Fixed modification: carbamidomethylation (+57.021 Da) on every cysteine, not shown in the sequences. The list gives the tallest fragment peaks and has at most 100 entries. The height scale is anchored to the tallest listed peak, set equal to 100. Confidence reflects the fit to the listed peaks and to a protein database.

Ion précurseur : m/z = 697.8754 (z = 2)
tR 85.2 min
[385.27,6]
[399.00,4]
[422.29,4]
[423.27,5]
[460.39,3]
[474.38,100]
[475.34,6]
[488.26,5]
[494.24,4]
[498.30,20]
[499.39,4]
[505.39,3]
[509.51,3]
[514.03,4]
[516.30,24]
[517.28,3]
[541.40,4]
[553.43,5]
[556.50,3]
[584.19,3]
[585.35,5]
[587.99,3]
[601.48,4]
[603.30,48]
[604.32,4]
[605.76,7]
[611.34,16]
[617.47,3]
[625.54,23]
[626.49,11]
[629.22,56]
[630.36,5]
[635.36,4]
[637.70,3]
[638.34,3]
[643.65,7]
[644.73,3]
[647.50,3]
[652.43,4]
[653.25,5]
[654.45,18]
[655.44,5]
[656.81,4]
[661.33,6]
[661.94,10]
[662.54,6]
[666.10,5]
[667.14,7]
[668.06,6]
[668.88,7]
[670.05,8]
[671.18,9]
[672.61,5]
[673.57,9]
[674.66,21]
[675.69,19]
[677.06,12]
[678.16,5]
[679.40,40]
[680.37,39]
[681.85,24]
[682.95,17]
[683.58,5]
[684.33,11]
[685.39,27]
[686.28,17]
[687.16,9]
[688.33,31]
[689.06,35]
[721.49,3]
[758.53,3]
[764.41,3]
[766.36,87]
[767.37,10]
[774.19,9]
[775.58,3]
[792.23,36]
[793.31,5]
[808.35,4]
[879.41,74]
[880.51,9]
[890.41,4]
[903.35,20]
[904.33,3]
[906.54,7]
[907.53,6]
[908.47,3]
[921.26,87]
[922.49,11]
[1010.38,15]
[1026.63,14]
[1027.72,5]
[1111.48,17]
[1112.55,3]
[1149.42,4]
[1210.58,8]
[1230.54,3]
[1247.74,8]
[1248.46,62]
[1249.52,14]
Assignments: 474.38 is y4+ | 603.30 is y5+ +E | 766.36 is y6+ +Y | 879.41 is y7+ +I | 1010.38 is y8+ +M | 1111.48 is y9+ +T | 1210.58 is y10+ +V | 385.27 is b4+ | 516.30 is b5+ +M | 629.22 is b6+ +I | 792.23 is b7+ +Y | 921.26 is b8+ +E | 1149.42 is b10+ +PM | 1248.46 is b11+ +V | 585.35 is y5-H2O+ | 498.30 is b5-H2O+ | 611.34 is b6-H2O+ | 903.35 is b8-H2O+ | 1230.54 is b11-H2O+ | 488.26 is a5+ | 689.06 is precursor-H2O++ | 475.34 is y4+ isotope | 499.39 is b5-H2O+ isotope | 517.28 is b5+ isotope | 604.32 is y5+ isotope | 630.36 is b6+ isotope | 767.37 is y6+ isotope | 793.31 is b7+ isotope | 880.51 is y7+ isotope | 904.33 is b8-H2O+ isotope | 1112.55 is y9+ isotope | 1249.52 is b11+ isotope
ID: AIVTMIYEPMVK 0.99
PTMs: none | Formula: C64H107N13O17S2 | Monoisotopic mass: 1393.7349 Da | Share of listed intensity explained: 57% | Bond coverage: 9 of 11 | From protein: PX domain-containing protein LEC1 (LEC1, Q06839) | Residues: 818-829 | Protein's organism: Saccharomyces cerevisiae | Observed mass: 1393.736 Da

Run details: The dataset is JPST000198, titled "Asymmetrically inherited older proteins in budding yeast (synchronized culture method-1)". Source organism: Saccharomyces cerevisiae. Digestion was done with trypsin. Mass spectrometer used: LTQ Orbitrap. Fragment masses are of low resolution, good to about 0.5 m/z.